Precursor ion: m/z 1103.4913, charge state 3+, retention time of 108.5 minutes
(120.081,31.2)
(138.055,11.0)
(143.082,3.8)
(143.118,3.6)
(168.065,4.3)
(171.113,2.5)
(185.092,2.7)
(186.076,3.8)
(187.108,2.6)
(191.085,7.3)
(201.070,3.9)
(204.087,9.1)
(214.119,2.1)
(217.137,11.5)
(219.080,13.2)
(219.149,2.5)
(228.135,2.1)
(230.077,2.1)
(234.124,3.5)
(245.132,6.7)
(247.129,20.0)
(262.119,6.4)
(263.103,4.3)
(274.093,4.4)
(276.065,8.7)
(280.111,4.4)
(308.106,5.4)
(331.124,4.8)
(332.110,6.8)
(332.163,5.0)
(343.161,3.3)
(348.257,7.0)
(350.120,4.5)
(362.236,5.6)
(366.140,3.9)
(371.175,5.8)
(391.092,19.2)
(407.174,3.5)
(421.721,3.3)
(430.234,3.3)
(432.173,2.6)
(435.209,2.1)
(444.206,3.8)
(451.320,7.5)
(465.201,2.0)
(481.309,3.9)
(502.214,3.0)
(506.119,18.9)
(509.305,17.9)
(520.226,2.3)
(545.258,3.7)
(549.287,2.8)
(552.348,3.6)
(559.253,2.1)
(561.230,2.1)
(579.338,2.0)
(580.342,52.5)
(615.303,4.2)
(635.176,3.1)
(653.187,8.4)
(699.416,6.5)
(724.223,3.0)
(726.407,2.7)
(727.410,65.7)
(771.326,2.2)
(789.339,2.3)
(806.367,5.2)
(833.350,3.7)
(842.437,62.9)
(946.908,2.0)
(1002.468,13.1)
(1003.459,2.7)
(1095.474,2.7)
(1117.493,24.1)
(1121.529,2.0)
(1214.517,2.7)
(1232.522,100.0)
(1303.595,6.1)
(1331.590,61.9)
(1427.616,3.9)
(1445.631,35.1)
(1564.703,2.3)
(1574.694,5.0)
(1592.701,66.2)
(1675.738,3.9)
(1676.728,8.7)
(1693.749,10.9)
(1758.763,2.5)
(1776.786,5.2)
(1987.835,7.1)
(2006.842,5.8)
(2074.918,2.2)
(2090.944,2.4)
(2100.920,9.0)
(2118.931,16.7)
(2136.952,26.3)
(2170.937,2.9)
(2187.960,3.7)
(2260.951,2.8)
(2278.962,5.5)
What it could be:
1. (tmtpro)-GFAFDC(cam)DDVNFTTDNLC(cam)FVGLMSMID (confidence 99%)
Mods: a TMTpro tag on the N-terminus, carbamidomethylation on C6 and carbamidomethylation on C17; Monoisotopic mass: 3307.4507 Da; Source protein: Sodium/potassium-transporting ATPase subunit alpha-3 (Atp1a3, P06687); Observed mass: 3307.452 Da; Order not fixed by the main ion series: T13-L16, C17-M22, S23-M24, I25-D26
Assignments:
  1232.52 b8+
  1592.70 b11+
  727.41 b4+
  842.44 b5+
  1331.59 b9+
  580.34 b3+
  1445.63 b10+
  120.08 immonium F
  2136.95 b16+
  1117.49 b7+
  247.13 y2+
  391.09 internal DC(cam)D
  506.12 internal DC(cam)DD
  509.31 b2+
  2118.93 b16-H2O+
  219.08 internal MS
  1002.47 b6+
  217.14 internal LM-CO
  1693.75 b12+
  1676.73 b12-NH3+
  276.07 internal DC(cam)
  191.09 internal MS-CO
  332.11 internal MSM-H2O
  245.13 internal LM
  699.42 a4+
  262.12 internal NF
  1303.60 a9+
  2006.84 b15-NH3+
  362.24 b1+
  2278.96 b17-H2O+
  308.11 internal C(cam)F
  1776.79 b13-H2O+
  332.16 internal LMS
  1574.69 b11-H2O+
  331.12 internal TDN
  350.12 internal MSM
  280.11 internal C(cam)F-CO
  263.10 internal FD
  481.31 a2+
  1675.74 b12-H2O+
  201.07 internal MS-H2O
  1427.62 b10-H2O+
  444.21 internal TDNL
  552.35 a3+
  143.12 internal GL-CO
  234.12 internal NF-CO
  407.17 internal C(cam)FV
  343.16 internal DNL
  1214.52 b8-H2O+
  432.17 internal TTDN
  171.11 internal GL
  1564.70 a11+
  214.12 internal VN
  228.14 internal NL
  230.08 internal DN
  465.20 y4+

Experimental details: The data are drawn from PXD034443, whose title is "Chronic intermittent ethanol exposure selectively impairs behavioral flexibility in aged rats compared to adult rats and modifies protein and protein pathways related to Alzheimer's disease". Sample: Rattus norvegicus. Sample details: material: hippocampus; time: aged (70 weeks old at start); tmt mix: ethanol gavage and water gavage rats; fraction: 7. Proteins were subjected to digestion with trypsin. Analysis was carried out on Q Exactive HF.